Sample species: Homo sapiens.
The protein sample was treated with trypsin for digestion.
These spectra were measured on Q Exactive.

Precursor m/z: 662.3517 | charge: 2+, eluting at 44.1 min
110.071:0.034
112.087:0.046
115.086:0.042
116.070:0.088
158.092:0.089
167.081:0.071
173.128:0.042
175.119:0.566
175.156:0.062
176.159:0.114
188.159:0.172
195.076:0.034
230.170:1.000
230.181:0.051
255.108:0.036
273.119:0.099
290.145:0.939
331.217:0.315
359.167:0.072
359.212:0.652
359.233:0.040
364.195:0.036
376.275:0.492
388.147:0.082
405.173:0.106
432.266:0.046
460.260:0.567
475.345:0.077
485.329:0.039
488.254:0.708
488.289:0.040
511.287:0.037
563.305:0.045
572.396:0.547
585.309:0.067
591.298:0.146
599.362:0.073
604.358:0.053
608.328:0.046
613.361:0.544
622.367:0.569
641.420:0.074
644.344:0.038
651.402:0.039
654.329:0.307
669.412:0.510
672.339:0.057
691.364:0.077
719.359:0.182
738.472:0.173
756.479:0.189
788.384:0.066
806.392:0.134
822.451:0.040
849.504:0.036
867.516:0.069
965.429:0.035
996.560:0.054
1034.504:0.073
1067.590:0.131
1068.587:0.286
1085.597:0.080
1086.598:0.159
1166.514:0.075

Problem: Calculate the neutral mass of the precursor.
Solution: 1322.689 Da, from (m/z − 1.00728) × 2.

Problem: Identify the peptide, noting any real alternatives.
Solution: [TMT6plex]-EEPS[Phospho]PVK[TMT6plex] (0.99)

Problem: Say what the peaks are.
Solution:
230.170  whole tag
331.217  a1
359.212  b1
376.275  y1
460.260  a2
475.345  y2
488.254  b2
572.396  y3
585.309  b3
613.361  precursor-98^2+
641.420  y4-98
654.329  b4-98
738.472  y5-98
867.516  y6-98

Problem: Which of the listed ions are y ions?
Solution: y1, y2 and y3.

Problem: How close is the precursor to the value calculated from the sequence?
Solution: The theoretical m/z is 662.3517, which gives an error of 0.0 ppm.

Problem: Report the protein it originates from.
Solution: Microtubule-associated protein 1B (MAP1B, P46821), residues 611 to 617.

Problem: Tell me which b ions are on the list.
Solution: b1, b2 and b3.